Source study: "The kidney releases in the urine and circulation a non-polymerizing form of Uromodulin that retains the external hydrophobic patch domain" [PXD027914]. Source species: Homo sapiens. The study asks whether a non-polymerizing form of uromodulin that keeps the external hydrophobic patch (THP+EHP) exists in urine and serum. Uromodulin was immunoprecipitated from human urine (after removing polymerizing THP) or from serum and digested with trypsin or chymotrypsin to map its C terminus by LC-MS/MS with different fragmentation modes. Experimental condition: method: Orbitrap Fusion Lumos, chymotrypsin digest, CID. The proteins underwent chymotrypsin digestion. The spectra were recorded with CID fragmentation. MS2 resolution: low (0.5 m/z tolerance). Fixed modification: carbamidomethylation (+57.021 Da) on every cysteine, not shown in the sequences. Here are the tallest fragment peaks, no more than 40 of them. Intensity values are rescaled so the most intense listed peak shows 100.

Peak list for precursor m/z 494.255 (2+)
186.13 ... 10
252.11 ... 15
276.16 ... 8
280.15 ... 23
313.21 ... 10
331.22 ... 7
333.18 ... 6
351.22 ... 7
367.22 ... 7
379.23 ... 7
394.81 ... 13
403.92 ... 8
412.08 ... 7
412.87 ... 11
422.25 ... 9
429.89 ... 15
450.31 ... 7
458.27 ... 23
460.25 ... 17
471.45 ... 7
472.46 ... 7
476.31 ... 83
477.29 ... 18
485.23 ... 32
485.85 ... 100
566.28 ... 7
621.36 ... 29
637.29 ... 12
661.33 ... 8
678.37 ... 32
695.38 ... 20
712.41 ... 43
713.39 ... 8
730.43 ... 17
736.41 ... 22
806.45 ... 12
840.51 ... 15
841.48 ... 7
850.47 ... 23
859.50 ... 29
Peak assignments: 252.11 b2, 333.18 b3-H2O, 351.22 b3, 367.22 y3, 403.92 b8^2+, 422.25 b4, 476.31 b5-NH3, 477.29 b5-NH3 13C, 485.23 prec-H2O^2+, 566.28 y5, 621.36 b6, 637.29 y6, 661.33 b7-NH3, 678.37 b7, 736.41 y7, 806.45 b8, 850.47 y8
Possible sequences:
1. HNVAAQGKY | very high
PTMs: none | Molecular formula: C43H66N14O13 | Calculated monoisotopic mass: 986.4934 Da | Matched intensity: 45% | Bond coverage: 7 of 8 | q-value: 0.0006 | Measured neutral mass: 986.495 Da | Cleavage: one end was not made by the enzyme | Residues the ladder does not order: A5-Q6